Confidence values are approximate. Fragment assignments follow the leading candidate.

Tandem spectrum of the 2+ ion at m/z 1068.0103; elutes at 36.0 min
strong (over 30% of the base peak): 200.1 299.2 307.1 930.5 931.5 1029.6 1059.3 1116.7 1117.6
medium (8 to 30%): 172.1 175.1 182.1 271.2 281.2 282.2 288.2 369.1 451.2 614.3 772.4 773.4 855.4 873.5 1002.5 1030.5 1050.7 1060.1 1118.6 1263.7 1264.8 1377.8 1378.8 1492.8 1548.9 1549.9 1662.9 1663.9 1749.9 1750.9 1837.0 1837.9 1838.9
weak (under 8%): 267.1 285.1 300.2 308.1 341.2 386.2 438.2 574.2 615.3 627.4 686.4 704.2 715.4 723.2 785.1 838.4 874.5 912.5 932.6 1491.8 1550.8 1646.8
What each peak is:
930.5 → y8
931.5 → y8 13C
1116.7 → y10
1059.3 → p-18(2+)
1117.6 → y10 13C
299.2 → b3
1029.6 → y9
200.1 → b2
772.4 → y6
1837.9 → y17 13C
1263.7 → y11
1264.8 → y11 13C
1548.9 → y14
1837.0 → y17
1549.9 → y14 13C
175.1 → y1
614.3 → y4
282.2 → b3-17
1030.5 → y9 13C
1378.8 → y12 13C
1377.8 → y12
451.2 → y3
773.4 → y6 13C
873.5 → y7
288.2 → y2
1749.9 → y16
281.2 → b3-18
1750.9 → y16 13C
172.1 → a2
1002.5 → b10-17
1662.9 → y15
369.1 → b4-17
182.1 → b2-18
271.2 → a3 or y2-17
855.4 → b9-17
715.4 → y5
1491.8 → y13
874.5 → y7 13C
627.4 → b7-17
615.3 → y4 13C
912.5 → y8-18
386.2 → b4
Peptide call: QAVSSNGNNFSVGTGTYYIR, secure
Mods: none
Molecular formula: C92H139N27O32
Mass error: -0.9 ppm
Explained intensity: 79%
Bonds covered: 18 of 19
Source protein: Peptidase domain protein (Ccel_2583, B8I6R9)
Measured neutral mass: 2134.006 Da

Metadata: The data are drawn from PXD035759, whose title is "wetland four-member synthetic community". Recorded for this sample: organism: Ruminiclostridium cellulolyticum + Desulfovibrio vulgaris + Methanospirillum hungatei + Methanosaeta concilii; strain: H10 + Hildenborough + JF-1 + GP6; material: cells (quad-culture cell pellet); medium: modified VM medium with 10 g/L cellulose. The digesting enzyme was trypsin. Mass spectrometer: LTQ Orbitrap Elite. Fragmentation method: HCD. Fragment tolerance: 0.5 m/z.